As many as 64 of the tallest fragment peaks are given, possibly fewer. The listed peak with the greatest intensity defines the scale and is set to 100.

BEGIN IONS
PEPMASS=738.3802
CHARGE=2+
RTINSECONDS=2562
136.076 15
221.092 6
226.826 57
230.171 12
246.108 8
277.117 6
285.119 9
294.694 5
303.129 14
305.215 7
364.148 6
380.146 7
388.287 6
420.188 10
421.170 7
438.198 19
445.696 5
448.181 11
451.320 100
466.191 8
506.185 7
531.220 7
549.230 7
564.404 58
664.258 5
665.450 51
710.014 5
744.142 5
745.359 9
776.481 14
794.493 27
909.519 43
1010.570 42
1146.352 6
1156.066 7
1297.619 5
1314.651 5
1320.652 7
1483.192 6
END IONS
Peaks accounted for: imm. Y = 136.076, internal GY = 221.092, b3 = 246.108, b4-H2O = 285.119, b4 = 303.129, intact tag = 305.215, internal YTD = 380.146, a5 = 438.198, b5-H2O = 448.181, y1 = 451.320, b5 = 466.191, b6-H2O = 549.230, y2 = 564.404, b7-H2O = 664.258, y3 = 665.450, y4-H2O = 776.481, y4 = 794.493, y5 = 909.519, y6 = 1010.570
Suggested sequence: TGSGYTDETLK[+304.2071] [almost certain]
Modifications: a TMTpro tag on K11 | Chemical formula: C57[13C]7H103N13[15N]2O24 | Calculated monoisotopic mass: 1474.7476 Da | Precursor error: -1.2 ppm | Share of listed intensity explained: 71% | Backbone bonds with an ion: 8 of 10 | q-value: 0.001 | Source protein: beta-lactamase (Bd3212, Q6MIE8) | Organism: Bdellovibrio bacteriovorus | Neutral mass: 1474.746 Da | Residues whose order the peaks leave open: T1-S3

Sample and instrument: Proteolytic enzyme: trypsin. The instrument in this experiment was Orbitrap Fusion Lumos.